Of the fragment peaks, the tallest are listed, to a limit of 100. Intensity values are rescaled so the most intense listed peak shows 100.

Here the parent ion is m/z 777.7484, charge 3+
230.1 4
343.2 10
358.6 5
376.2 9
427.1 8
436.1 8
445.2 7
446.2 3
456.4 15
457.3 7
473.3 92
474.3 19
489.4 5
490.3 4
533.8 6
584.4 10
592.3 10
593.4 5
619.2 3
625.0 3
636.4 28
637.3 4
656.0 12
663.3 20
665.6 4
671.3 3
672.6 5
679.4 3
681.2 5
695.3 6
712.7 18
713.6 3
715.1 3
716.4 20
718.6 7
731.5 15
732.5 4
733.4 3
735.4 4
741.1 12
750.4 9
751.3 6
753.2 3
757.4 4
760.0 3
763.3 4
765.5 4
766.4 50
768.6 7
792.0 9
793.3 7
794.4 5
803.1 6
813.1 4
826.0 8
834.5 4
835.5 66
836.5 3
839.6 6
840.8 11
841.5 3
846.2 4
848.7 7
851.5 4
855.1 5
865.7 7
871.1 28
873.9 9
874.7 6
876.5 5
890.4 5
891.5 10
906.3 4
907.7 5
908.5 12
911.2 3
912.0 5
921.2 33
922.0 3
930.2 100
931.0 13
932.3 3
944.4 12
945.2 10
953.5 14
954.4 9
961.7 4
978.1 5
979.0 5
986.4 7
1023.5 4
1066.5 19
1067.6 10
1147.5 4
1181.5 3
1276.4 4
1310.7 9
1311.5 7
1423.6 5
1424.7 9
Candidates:
* (tmt)-LIQFC(triox)AIDELGTNYPK(tmt): highly likely, 85%
Modifications: a TMT 6/10/11-plex tag on the N-terminus, trioxidation on C5 and a TMT 6/10/11-plex tag on K16; Calculated monoisotopic mass: 2330.2234 Da; Precursor error: -0.0 ppm; Intensity explained: 49%; Backbone bonds with an ion: 14 of 15; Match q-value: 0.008; Protein: SAP30-binding protein (SAP30BP, Q9UHR5); Protein positions: 168-183
Peak annotations: 343.2: b1 | 376.2: y1 | 456.4: b2 | 473.3: y2 | 474.3: y2 isotope | 584.4: b3 | 636.4: y3 | 637.3: y3 isotope | 656.0: b9++ | 712.7: b10++ | 716.4: y11-H2O++ | 731.5: b4 | 732.5: b4 isotope | 741.1: b11++ | 750.4: y4 | 834.5: y5-NH3 | 851.5: y5 | 891.5: y6-NH3 | 908.5: y6 | 921.2: b14-H2O++ | 930.2: b14++ | 953.5: b6 | 954.4: b6 isotope | 1066.5: b7 | 1067.6: b7 isotope | 1181.5: b8 | 1310.7: b9 | 1311.5: b9 isotope

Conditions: This one is from Homo sapiens. The sample: fraction: 17. Cleavage enzyme: trypsin. The mass spectrometer used was Orbitrap Fusion Lumos, with CID as the fragmentation method. Fragment masses are of low resolution, good to about 0.5 m/z.